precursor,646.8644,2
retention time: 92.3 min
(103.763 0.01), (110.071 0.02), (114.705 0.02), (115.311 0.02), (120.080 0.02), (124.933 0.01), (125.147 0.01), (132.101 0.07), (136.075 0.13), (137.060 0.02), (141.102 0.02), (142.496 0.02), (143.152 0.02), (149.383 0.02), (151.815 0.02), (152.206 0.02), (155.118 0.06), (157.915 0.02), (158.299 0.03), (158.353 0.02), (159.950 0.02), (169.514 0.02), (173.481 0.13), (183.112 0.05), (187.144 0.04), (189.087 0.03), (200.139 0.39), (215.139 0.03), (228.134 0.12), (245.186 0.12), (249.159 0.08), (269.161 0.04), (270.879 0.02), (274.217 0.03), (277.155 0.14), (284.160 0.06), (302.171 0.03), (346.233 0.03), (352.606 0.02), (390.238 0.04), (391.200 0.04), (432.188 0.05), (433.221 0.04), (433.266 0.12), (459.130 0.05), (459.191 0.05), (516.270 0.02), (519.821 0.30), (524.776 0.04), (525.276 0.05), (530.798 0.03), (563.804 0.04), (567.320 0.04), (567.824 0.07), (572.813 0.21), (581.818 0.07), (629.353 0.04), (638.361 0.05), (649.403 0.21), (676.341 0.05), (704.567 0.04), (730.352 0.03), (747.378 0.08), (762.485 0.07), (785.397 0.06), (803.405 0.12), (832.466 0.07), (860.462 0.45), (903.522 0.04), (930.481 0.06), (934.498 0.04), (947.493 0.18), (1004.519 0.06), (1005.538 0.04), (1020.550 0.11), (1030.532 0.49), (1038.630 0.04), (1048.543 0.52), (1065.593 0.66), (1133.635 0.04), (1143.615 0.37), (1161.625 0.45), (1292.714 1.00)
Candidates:
1. NIYERAISTLL: 99%
Precursor mass error: +0.5 ppm | Bond coverage: 8 of 10 | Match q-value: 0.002 | From protein: Cleavage stimulation factor subunit 3 (CSTF3, Q12996) | Organism: Homo sapiens | Residues the ladder does not order: N1-I2, E4-R5
Fragment matches: [(132.101, "y1 +L"), (245.186, "y2 +L"), (346.233, "y3 +T"), (433.266, "y4 +S"), (1065.593, "y9"), (228.134, "b2 +NI"), (391.200, "b3 +Y"), (676.341, "b5 +ER"), (747.378, "b6 +A"), (860.462, "b7 +I"), (947.493, "b8 +S"), (1048.543, "b9 +T"), (524.776, "b9++"), (1161.625, "b10 +L"), (730.352, "b6-NH3"), (1030.532, "b9-H2O"), (1143.615, "b10-H2O"), (200.139, "a2"), (832.466, "a7"), (1020.550, "a9"), (1133.635, "a10"), (1292.714, "prec"), (187.144, "internal-TL-CO"), (189.087, "internal-ST"), (215.139, "internal-TL"), (249.159, "internal-IY-CO"), (277.155, "internal-IY"), (284.160, "internal-IST-H2O"), (302.171, "internal-IST"), (136.075, "imm. Y")]

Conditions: Organism(s): Homo sapiens. Conditions of this sample: run type: fraction series; strain: SK-N-MC expressing HLA-A*02:01; material: cells; health: Ewing sarcoma; treatment: untreated; extract: HLA class I peptides (bb7.2 immunoprecipitation); fraction: 1. Peptides analyzed as is, no protease digest. Acquired on Orbitrap Fusion.